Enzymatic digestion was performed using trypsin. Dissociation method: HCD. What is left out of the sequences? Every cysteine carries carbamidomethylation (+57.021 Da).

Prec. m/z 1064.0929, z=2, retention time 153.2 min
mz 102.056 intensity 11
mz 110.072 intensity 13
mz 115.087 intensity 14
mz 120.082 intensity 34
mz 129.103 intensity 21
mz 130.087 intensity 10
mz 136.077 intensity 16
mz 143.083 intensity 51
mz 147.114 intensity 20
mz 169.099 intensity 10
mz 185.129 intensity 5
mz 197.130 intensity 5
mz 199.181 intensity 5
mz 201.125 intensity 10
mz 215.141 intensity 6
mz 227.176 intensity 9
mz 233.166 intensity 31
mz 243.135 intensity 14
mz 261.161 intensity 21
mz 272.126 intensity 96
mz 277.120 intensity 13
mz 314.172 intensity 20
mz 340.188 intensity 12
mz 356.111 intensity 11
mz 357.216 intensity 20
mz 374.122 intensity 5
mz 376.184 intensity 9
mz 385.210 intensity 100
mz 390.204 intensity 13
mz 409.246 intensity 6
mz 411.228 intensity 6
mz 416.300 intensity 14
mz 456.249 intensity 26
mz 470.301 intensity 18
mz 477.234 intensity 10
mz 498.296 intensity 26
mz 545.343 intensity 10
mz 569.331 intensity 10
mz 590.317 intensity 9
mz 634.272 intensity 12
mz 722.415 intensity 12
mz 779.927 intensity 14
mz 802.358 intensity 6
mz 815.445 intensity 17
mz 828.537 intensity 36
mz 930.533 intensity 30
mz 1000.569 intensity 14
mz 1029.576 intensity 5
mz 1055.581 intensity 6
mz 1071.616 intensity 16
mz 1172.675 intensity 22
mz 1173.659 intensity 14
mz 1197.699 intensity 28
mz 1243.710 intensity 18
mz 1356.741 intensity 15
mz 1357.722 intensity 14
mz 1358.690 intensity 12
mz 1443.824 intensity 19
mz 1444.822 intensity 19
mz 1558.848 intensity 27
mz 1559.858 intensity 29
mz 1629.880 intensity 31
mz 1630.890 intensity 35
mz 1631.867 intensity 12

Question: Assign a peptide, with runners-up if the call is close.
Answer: AAELIAN(+0.98)SLATAGDGLIELRK
Chance of being right: 0.99
Also possible: none found

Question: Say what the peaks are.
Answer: 102.06 (imm E), 115.09 (a2), 129.10 (y1-H2O), 130.09 (y1-NH3), 143.08 (b2), 147.11 (y1), 185.13 (int IA), 199.18 (int LI-CO), 201.13 (int SL), 215.14 (int EL-CO), 227.18 (int LI), 243.14 (int EL), 272.13 (b3), 314.17 (int AEL), 357.22 (a4), 385.21 (b4), 416.30 (y3), 470.30 (a5), 498.30 (b5), 545.34 (y4), 569.33 (b6), 722.42 (y14++), 779.93 (y15++), 815.45 (y16++), 828.54 (y7), 1000.57 (y9), 1055.58 (prec-NH3++), 1071.62 (y10), 1172.68 (y11), 1243.71 (y12), 1443.82 (y14), 1444.82 (y14 13C), 1558.85 (y15), 1559.86 (y15 13C), 1629.88 (y16), 1630.89 (y16 13C)

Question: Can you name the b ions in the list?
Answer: b2, b3, b4, b5 and b6.

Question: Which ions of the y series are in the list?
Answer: y1, y3, y4, y7, y9, y10, y11, y12, y14, y15 and y16.